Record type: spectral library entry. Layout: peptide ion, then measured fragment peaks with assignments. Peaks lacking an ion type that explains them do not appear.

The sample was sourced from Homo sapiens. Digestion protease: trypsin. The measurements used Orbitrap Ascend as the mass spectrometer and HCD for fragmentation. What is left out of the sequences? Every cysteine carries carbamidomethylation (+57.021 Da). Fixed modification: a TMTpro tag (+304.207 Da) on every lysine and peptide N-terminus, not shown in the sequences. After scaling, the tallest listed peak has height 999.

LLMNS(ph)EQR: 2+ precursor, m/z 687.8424
    638.853(999) precursor-H3PO4++
    303.177(77) y(2)
    175.119(43) y(1)
    974.529(41) b(6)-H3PO4
    418.298(39) b(1)
    531.382(35) b(2)
    859.407(32) y(7)-H3PO4
    662.422(31) b(3)
    746.323(23) y(6)-H3PO4
    776.465(22) b(4)
    845.485(21) b(5)-H3PO4
    432.219(20) y(3)
    615.283(16) y(5)-H3PO4
    1102.587(13) b(7)-H3PO4
    390.303(12) a(1)
    158.092(11) y(1)-NH3
Match confidence: very high

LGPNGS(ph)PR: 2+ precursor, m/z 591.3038
    542.315(999) precursor-H3PO4++
    272.171(239) y(2)
    812.458(160) b(6)-H3PO4
    175.119(54) y(1)
    418.298(47) b(1)
    666.331(31) y(7)-H3PO4
    475.320(22) b(2)
    686.416(20) b(4)
    255.145(15) y(2)-NH3
    390.303(14) a(1)
    743.437(11) b(5)
Match confidence: very high